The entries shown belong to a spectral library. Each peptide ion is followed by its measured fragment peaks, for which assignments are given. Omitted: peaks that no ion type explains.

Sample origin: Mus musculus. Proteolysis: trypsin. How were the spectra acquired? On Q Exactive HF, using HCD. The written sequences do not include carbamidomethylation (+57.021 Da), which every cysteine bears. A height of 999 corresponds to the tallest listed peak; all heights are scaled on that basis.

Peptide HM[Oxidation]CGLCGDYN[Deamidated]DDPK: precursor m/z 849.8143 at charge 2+
129.102 207 y1-H2O
130.086 34 y1-NH3
147.112 164 y1
221.103 65 b2-CH4SO
226.155 148 y2-H2O
227.137 22 y2-NH3
244.165 999 y2
285.100 76 b2
551.236 23 b5-CH4SO
589.241 24 y5
752.309 45 y6
883.319 40 b8-CH4SO
947.318 42 b8
1225.410 20 b10
1391.454 131 b12-CH4SO
1455.460 108 b12
Match probability: 98%